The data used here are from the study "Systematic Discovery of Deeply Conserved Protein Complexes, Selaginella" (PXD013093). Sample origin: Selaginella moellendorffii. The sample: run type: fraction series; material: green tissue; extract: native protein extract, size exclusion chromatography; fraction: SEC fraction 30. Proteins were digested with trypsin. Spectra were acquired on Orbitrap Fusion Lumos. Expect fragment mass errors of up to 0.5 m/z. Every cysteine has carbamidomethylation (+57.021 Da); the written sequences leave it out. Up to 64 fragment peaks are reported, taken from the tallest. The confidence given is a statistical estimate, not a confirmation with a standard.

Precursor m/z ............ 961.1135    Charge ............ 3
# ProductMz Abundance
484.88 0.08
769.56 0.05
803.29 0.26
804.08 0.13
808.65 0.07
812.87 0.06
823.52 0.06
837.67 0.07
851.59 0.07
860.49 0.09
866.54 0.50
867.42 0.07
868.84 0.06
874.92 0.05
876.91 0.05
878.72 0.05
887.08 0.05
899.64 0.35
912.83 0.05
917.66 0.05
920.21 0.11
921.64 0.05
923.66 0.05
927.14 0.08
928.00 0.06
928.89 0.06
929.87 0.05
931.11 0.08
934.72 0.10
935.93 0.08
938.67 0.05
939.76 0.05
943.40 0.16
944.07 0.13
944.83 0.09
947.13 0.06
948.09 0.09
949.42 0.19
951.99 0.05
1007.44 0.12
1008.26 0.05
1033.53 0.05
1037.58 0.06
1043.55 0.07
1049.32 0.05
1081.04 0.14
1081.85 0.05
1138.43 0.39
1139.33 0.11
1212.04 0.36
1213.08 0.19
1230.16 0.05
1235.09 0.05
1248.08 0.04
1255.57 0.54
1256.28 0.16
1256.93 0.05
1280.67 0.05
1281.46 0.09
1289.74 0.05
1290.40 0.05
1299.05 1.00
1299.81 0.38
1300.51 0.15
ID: DAVSSFDM(ox)SSITDALEEVPDPSRPGSR - 0.85
Elemental formula: C119H189N33O48S; Mass error: +3.6 ppm; Share of listed intensity explained: 40%; Order not fixed by the main ion series: D1-V3, F6-M8, I11-T12, D13-V18, P19-R27
Ions assigned:
484.88,y9^2
812.87,y15^2
866.54,y24^3
920.21,y17^2
1007.44,y19^2
1043.55,b10
1138.43,y21^2 or b11-H2O
1212.04,y22^2
1255.57,y23^2
1299.05,y24^2